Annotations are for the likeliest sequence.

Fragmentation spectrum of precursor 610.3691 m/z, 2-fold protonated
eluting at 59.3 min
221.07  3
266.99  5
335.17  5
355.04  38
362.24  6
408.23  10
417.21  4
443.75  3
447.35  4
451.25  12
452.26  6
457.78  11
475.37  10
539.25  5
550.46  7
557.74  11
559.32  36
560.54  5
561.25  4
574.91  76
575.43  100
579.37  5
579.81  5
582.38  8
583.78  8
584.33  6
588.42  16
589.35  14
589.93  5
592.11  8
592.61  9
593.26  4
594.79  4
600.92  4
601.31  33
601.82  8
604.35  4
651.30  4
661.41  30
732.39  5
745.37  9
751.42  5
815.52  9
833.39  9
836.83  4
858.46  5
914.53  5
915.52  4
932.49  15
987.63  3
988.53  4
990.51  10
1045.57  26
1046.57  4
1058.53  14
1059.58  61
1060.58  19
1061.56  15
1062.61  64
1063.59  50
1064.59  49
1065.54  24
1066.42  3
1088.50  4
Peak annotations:
559.32 → y5+
745.37 → y7+
858.46 → y8+
362.24 → b1+
475.37 → b2+
661.41 → b4+
732.39 → b5+
833.39 → b6+
932.49 → b7+
1045.57 → b8+
815.52 → b6-H2O+
914.53 → b7-H2O+
447.35 → a2+
601.31 → p-H2O++
1046.57 → b8+ M+1
Peptide matches:
1. (tmtpro)-GLGEATVIR	firm
Molecular formula: C47[13C]7H95N13[15N]2O16 | Monoisotopic mass: 1218.7257 Da | Precursor error: -1.7 ppm | Explained intensity: 21% | Species: Streptomyces formicae | Neutral mass: 1218.724 Da | Order not fixed by the main ion series: G3-E4

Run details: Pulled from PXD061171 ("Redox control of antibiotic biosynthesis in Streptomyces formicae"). This one is from Streptomyces formicae. Sample conditions: material: whole-cell biomass; medium: SFM agar; time: 5 days growth. Cleaved with trypsin. Instrument = Orbitrap Eclipse; fragmentation = CID. Fragment m/z values are accurate only to about 0.5.